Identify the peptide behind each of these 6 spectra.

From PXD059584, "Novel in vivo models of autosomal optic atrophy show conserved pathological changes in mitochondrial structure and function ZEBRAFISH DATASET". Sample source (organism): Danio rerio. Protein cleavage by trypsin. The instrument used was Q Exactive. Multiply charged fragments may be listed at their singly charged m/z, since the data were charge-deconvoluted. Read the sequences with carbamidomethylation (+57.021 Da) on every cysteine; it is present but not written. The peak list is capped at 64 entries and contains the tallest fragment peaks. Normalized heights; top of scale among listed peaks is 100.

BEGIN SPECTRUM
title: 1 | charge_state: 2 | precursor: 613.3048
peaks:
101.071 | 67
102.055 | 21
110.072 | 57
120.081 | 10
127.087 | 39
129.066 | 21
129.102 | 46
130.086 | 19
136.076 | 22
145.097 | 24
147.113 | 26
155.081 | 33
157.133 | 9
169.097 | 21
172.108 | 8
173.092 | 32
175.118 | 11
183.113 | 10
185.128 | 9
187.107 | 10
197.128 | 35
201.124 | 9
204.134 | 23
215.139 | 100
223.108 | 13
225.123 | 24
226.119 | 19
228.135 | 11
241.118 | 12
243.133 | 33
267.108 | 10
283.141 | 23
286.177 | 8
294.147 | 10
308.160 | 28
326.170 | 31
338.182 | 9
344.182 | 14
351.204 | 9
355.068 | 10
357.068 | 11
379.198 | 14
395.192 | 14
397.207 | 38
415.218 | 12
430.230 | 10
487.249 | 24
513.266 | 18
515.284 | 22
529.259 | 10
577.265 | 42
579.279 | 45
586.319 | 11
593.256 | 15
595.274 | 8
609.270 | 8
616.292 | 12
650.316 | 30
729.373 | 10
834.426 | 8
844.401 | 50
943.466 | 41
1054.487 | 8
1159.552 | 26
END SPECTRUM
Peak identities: imm(Q) = 101.071, imm(E) = 102.055, a2 = 127.087, y1-H2O = 129.102, y1-NH3 = 130.086, y1 = 147.113, b2 = 155.081, y2-NH3 = 187.107, y2 = 204.134, b3 = 283.141, int IEGP = 397.207, y4 = 430.230, y5 = 487.249, y6 = 616.292, y7 = 729.373, y8 = 844.401, y9 = 943.466, y10-NH3 = 1054.487
Suggested sequence: GPQVDIEGPEGK
P(correct): 99%
PTMs: none | Theoretical neutral mass: 1224.5986 Da | Protein match: AHNAK nucleoprotein (ahnak, F1QZ50) | Residues: 5293-5304 | Neutral mass: 1224.595 Da

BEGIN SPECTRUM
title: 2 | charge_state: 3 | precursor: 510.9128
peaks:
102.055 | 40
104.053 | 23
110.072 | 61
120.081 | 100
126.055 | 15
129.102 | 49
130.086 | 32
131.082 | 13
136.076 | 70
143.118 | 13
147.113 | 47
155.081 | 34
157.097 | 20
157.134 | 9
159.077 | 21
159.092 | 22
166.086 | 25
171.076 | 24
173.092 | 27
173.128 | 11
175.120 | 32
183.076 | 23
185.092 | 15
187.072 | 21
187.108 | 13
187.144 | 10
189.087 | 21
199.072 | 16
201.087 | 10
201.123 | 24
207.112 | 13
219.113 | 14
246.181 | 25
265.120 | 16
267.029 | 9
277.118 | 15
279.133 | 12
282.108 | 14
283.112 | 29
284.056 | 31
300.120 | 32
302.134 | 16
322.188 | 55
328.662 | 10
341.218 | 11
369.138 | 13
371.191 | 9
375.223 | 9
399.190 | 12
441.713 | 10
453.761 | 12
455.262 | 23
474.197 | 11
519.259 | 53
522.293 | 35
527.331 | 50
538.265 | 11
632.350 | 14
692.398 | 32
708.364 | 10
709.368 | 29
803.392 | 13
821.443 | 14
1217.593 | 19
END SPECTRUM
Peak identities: a1 = 102.055, imm(M) = 104.053, imm(H) = 110.072, imm(F) = 120.081, y1-H2O = 129.102, y1-NH3 = 130.086, y1 = 147.113, a2 = 189.087, b2-H2O = 199.072, y2-NH3 = 277.118, int PSD-H2O = 282.108, int PSD = 300.120, int SDV = 302.134, y6^2 = 328.662, int PSDV = 399.190, y5-CH4SO = 455.262, y5 = 519.259, y7 = 803.392, y11 = 1217.593
Suggested sequence: ESPSDVLFHPAGM[Oxidation]K
P(correct): 90%
PTMs: oxidation on M13 | Theoretical neutral mass: 1529.7184 Da | Protein match: Reticulon (rtn1a, Q4G5V7) | Residues: 334-347 | Neutral mass: 1529.717 Da

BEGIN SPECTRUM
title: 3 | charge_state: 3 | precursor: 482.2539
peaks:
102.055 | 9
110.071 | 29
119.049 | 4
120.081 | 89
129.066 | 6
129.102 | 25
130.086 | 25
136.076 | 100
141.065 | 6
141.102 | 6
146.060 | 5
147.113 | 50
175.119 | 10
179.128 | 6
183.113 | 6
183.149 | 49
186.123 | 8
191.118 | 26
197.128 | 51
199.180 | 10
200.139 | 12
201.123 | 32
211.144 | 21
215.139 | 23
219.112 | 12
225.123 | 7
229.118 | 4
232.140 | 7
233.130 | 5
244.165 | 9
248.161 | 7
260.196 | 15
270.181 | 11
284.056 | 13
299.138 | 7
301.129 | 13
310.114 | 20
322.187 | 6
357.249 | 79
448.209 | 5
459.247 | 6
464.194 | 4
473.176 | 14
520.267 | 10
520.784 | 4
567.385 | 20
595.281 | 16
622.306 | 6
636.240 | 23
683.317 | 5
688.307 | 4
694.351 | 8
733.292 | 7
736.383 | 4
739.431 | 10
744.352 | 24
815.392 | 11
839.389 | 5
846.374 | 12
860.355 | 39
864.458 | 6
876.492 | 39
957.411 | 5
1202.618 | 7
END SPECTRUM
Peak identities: a1 = 102.055, imm(H) = 110.071, y1-H2O = 129.102, y1-NH3 = 130.086, imm(Y) = 136.076, y1 = 147.113, y3^2 = 179.128, int PI-CO = 183.149, int PI = 211.144, a2 = 215.139, b2-H2O = 225.123, y2 = 260.196, int YH = 301.129, int HGD = 310.114, y3 = 357.249, int YYH = 464.194, int YHGD = 473.176, y5 = 567.385, b5-H2O = 688.307, y7 = 739.431, b7-H2O = 860.355, y8 = 876.492, b8-H2O = 957.411, y10 = 1202.618
Suggested sequence: ELYYHGDPIPIK
P(correct): 99%
PTMs: none | Theoretical neutral mass: 1443.7398 Da | Protein match: Arrestin 3b, retinal (X-arrestin) isoform X1 (arr3b, A0AC58H749) | Residues: 204-215 | Neutral mass: 1443.740 Da

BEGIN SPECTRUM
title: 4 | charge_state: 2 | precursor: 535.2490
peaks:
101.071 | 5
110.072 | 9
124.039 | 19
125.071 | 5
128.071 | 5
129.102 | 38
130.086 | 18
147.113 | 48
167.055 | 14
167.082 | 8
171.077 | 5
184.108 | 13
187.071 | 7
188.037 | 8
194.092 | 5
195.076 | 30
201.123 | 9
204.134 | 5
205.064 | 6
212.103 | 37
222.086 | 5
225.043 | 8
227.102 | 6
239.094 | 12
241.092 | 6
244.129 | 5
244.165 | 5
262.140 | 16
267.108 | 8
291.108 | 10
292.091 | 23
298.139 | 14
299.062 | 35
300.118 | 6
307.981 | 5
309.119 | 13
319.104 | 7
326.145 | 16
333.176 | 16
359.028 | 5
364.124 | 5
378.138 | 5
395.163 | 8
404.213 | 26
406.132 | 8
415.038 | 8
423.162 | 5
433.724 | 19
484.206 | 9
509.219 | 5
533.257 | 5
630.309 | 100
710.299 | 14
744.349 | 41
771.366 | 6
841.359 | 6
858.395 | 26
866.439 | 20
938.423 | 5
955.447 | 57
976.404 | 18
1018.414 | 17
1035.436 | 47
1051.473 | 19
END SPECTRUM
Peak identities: y1-H2O = 129.102, y1-NH3 = 130.086, y1 = 147.113, a2 = 184.108, int AD = 187.071, b2-H2O = 194.092, b2-NH3 = 195.076, b2 = 212.103, int PE = 227.102, y2-H2O = 244.129, y2 = 262.140, int PEA = 298.139, b3-NH3 = 309.119, b3 = 326.145, y3 = 333.176, y4 = 404.213, b4-NH3 = 423.162, int PEAAD = 484.206, y5 = 533.257, y6 = 630.309, y7 = 744.349, y8 = 858.395, y9-NH3 = 938.423, y9 = 955.447
Suggested sequence: NPNNPEAADK
P(correct): 99%
PTMs: none | Theoretical neutral mass: 1068.4836 Da | Protein match: DnaJ homolog subfamily C member 5 (dnajc5ab, E7FF34) | Residues: 48-57 | Neutral mass: 1068.483 Da

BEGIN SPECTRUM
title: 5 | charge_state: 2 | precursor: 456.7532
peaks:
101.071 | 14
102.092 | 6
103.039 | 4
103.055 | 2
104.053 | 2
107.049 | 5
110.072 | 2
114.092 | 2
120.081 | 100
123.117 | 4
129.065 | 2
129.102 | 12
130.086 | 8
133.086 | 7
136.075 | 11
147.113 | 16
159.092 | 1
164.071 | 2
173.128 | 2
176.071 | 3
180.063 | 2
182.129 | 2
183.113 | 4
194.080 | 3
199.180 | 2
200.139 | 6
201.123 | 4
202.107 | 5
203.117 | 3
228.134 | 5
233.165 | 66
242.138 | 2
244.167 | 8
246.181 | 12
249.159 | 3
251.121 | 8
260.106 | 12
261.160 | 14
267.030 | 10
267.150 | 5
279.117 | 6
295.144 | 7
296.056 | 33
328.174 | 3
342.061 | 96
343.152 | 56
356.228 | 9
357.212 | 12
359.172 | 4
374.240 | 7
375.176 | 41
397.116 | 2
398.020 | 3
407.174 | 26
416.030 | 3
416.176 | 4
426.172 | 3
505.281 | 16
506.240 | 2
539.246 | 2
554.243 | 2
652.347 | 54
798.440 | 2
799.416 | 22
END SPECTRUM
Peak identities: imm(Q) = 101.071, imm(M) = 104.053, imm(F) = 120.081, y1-H2O = 129.102, y1-NH3 = 130.086, y1 = 147.113, int QV-CO = 200.139, int QV = 228.134, a2 = 233.165, y2 = 246.181, int FM-CO = 251.121, int MQ = 260.106, b2 = 261.160, int FF-CO = 267.150, int FM = 279.117, int FF = 295.144, y3-H2O = 356.228, y3-NH3 = 357.212, int MQV = 359.172, y3 = 374.240, int FMQ = 407.174, y4 = 505.281, int FMQV = 506.240, int FFMQ = 554.243, y5 = 652.347, y6 = 799.416
Suggested sequence: LFFMQVK
P(correct): 99%
PTMs: none | Theoretical neutral mass: 911.4939 Da | Protein match: Ezrin b isoform X1 (ezrb, A0AC58I3R5) | Residues: 101-107 | Neutral mass: 911.492 Da

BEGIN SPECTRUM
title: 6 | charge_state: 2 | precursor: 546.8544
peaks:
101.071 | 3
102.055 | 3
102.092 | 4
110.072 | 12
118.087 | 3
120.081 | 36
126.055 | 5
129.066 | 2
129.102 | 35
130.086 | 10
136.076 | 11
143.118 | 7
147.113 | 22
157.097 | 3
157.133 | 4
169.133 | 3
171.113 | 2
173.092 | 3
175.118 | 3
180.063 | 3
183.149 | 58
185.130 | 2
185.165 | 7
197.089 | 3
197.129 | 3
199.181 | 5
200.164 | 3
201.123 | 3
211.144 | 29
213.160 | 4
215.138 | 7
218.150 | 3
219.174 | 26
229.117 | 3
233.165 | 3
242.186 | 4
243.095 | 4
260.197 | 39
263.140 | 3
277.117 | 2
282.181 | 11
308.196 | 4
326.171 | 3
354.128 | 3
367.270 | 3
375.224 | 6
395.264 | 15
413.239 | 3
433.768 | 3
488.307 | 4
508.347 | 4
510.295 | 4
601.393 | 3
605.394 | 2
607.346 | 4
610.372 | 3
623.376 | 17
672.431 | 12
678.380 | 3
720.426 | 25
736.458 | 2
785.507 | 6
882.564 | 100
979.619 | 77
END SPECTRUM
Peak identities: y1-H2O = 129.102, y1-NH3 = 130.086, y1 = 147.113, int LA-CO = 157.133, a2 = 183.149, int LA = 185.130, int ID-CO = 201.123, b2 = 211.144, int ID = 229.117, y2-H2O = 242.186, y2 = 260.197, int PLA = 282.181, b3 = 308.196, y3 = 375.224, int PLAL = 395.264, int ALID = 413.239, y4 = 488.307, int PLALI = 508.347, y5 = 601.393, int PLALID = 623.376, y6 = 672.431, y7 = 785.507, y8 = 882.564, y9 = 979.619
Suggested sequence: LPPLALIDLK
P(correct): 99%
PTMs: none | Theoretical neutral mass: 1091.6954 Da | Neutral mass: 1091.694 Da